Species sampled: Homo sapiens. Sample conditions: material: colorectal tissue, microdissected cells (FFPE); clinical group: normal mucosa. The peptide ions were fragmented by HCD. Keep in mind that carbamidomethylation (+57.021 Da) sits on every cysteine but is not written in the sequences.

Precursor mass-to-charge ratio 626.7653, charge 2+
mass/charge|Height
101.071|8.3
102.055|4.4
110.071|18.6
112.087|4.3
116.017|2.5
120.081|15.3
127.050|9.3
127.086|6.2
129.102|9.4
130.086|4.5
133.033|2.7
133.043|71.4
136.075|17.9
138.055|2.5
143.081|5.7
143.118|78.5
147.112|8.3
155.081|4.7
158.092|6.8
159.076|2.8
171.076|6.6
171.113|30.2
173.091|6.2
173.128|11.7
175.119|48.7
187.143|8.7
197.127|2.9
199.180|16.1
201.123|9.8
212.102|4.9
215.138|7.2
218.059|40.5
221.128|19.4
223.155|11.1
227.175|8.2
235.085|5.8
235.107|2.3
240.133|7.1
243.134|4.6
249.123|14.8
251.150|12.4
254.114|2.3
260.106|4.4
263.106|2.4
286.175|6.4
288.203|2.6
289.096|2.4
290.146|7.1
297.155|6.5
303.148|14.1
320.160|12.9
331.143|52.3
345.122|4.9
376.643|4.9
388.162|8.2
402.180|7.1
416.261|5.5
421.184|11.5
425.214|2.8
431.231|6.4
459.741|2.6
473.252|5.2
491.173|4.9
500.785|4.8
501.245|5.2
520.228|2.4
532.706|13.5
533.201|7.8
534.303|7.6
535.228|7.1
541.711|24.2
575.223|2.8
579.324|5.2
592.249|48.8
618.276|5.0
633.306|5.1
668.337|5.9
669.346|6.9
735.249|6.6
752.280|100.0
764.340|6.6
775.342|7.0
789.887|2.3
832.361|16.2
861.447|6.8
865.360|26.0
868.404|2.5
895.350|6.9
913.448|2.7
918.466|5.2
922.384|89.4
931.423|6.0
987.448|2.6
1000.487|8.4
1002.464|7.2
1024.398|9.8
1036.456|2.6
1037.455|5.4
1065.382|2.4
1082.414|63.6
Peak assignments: 112.087: R-17 immonium, 133.043: C(cam) immonium, 143.118: a2, 158.092: y1-17, 171.113: b2, 175.119: y1, 218.059: internal CG, 260.106: internal VC, 290.146: y2, 303.148: a3, 331.143: b3, 376.643: y6(2+), 388.162: b4, 421.184: y3, 473.252: a5, 491.173: internal CGLC, 501.245: b5, 532.706: y9-18(2+), 533.201: y9-17(2+), 535.228: y4, 541.711: y9(2+), 575.223: y5-17, 592.249: y5, 735.249: y6-17, 752.280: y6, 865.360: y7, 922.384: y8, 1065.382: y9-17, 1082.414: y9
Putative peptide: AVCGLCGNMDR
Confidence in the match: 99%
Modifications: only the fixed ones | Monoisotopic mass: 1251.5158 Da | Mass error: +0.2 ppm | Share of listed intensity explained: 62% | Cleavages seen: 9 of 10 | Protein: IgGFc-binding protein (FCGBP, Q9Y6R7) | Organism: Homo sapiens | Precursor neutral mass: 1251.516 Da